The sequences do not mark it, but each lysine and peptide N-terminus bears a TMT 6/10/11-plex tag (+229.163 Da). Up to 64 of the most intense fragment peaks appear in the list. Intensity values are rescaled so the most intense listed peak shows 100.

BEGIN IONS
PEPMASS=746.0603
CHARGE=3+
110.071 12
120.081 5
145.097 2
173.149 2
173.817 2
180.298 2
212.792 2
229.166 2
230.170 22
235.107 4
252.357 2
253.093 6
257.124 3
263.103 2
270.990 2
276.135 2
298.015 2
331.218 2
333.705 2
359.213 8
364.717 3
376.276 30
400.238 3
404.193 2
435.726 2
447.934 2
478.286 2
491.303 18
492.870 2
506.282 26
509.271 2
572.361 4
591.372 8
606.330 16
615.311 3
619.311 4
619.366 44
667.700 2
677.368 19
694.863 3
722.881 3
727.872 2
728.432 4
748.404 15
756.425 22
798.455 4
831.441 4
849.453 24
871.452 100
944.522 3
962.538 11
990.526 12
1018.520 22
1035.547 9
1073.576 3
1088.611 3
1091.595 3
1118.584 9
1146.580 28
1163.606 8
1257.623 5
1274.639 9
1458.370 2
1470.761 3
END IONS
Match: EFIHDFQQLTAADDK
How sure: 99%
Modifications: only the fixed ones
Molecular formula: C95[13C]8H156N22[15N]2O31
Precursor error: +0.6 ppm
Intensity explained: 86%
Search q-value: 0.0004
Annotation: 376.28 -> y1, 491.30 -> y2, 606.33 -> y3, 677.37 -> y4, 748.40 -> y5, 849.45 -> y6, 962.54 -> y7, 359.21 -> b1, 506.28 -> b2, 619.37 -> b3, 756.43 -> b4, 871.45 -> b5, 1018.52 -> b6, 1146.58 -> b7, 1274.64 -> b8, 831.44 -> y6-H2O, 944.52 -> y7-H2O, 1073.58 -> y8-NH3, 1257.62 -> b8-NH3, 1470.76 -> b10-H2O, 331.22 -> a1, 478.29 -> a2, 591.37 -> a3, 728.43 -> a4, 990.53 -> a6, 1118.58 -> parent^2+, 235.11 -> internal DF-CO, 253.09 -> internal HD, 257.12 -> internal QQ, 263.10 -> internal DF, 276.14 -> internal FQ, 404.19 -> internal FQQ, 110.07 -> imm. H, 120.08 -> imm. F, 230.17 -> whole tag

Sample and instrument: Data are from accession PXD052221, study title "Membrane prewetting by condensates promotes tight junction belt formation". Source organism: Canis lupus familiaris. Time-resolved APEX2 proximity proteomics of ZO-1 in MDCK-II cells after a calcium switch, to follow how tight junction composition changes during belt assembly. Samples are compared with the calcium-depleted state (time zero) using TMT10plex labelling. Sample details: strain: MDCK-II. Proteolysis was carried out with trypsin. Note that the instrument was Orbitrap Fusion Lumos.